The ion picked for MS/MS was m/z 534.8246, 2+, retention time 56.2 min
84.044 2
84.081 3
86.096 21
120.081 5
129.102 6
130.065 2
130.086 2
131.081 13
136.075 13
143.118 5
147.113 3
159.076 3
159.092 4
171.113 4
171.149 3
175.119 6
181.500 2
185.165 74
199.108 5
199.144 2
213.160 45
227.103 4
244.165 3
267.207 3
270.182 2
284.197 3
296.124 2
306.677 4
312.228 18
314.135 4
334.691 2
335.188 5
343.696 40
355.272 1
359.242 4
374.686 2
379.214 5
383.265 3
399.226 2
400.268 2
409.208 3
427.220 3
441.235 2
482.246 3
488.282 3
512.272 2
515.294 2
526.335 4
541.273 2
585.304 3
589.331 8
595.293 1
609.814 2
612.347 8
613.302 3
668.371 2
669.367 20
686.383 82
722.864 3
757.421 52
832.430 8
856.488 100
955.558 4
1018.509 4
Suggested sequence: LVVAPTELAR
Confidence: very high
Modified residues: none
Monoisotopic mass: 1067.6339 Da
Mass error: +0.7 ppm
Intensity explained: 76%
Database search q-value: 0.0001
From protein: ATP-dependent zinc metalloprotease FTSH 9 (KIW84_054568, A0A9D4WTE8)
Species: Pisum sativum
Neutral mass: 1067.635 Da
Order not shown by the fragments: L8-A9
Interpreted peaks:
175.119,y1
359.242,y3
488.282,y4
589.331,y5
686.383,y6
343.696,y6^2
757.421,y7
379.214,y7^2
856.488,y8
955.558,y9
213.160,b2
312.228,b3
383.265,b4
668.371,y6-H2O
334.691,y6-H2O^2
185.165,a2
355.272,a4
143.118,internal VA-CO
171.113,internal VA
171.149,internal VV-CO
199.108,internal PT
199.144,internal VV
270.182,internal VVA
441.235,internal PTEL
512.272,internal PTELA
84.044,imm E-H2O
86.096,imm L/I
Probable second peptide in the scan: SAPESIWYGPDRPK (3+, m/z 534.94): y1 147.113, b2 159.076, y2 244.165, y3 400.268, y4 515.294, y5 612.347, y6 669.367, y7 832.430, y8 1018.509

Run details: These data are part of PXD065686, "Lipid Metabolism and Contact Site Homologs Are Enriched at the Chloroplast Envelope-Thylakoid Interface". Taxonomy: Lathyrus oleraceus. Sample conditions: material: chloroplast membrane fraction; extract: sucrose gradient membrane fraction, in-gel tryptic digest. The digest was prepared with trypsin. Acquisition was done on Orbitrap Eclipse.